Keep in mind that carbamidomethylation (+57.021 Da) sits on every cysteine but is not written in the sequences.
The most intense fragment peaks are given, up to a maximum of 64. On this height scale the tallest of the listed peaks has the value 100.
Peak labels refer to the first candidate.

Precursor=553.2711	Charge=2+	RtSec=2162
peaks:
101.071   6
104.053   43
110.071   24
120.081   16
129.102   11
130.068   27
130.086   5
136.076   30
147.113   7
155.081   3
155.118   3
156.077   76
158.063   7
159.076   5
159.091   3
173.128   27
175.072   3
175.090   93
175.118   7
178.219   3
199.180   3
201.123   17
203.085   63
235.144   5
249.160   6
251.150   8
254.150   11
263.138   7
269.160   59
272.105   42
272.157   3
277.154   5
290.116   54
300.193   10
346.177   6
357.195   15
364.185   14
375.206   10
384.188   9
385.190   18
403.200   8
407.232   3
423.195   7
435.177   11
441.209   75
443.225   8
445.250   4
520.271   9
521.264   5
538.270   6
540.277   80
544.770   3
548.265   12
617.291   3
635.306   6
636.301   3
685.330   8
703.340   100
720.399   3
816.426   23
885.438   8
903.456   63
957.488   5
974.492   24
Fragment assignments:
156.077  y1
269.160  y2
384.188  y3
441.209  y4
540.277  y5
703.340  y6
816.426  y7
903.456  y8
974.492  y9
203.085  b2
290.116  b3
403.200  b4
251.150  y2-18
423.195  y4-18
685.330  y6-18
885.438  y8-18
443.225  y8-18^2+
272.105  b3-18
385.190  b4-18
175.090  a2
375.206  a4
159.076  int(AS)
173.128  int(SL-28)
201.123  int(SL)
235.144  int(YV-28)
249.160  int(LY-28)
254.150  int(ASL-18)
263.138  int(YV)
272.157  int(ASL)
277.154  int(LY)
346.177  int(SLY-18)
364.185  int(SLY)
104.053  M immonium
110.071  H immonium
136.076  Y immonium
Assignment: MASLYVGDLH (99%)
Modifications: none | Calculated monoisotopic mass: 1104.5274 Da | Mass error: +0.2 ppm | Share of listed intensity explained: 84% | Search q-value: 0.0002 | Peptide ends: one end was not made by the enzyme | Residues whose order the peaks leave open: none

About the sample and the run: Experimental condition: run type: standard; material: synthetic tryptic peptide pool. Instrument used: Orbitrap Fusion ETD. Fragmentation used: HCD. The sample consists of synthetic peptides.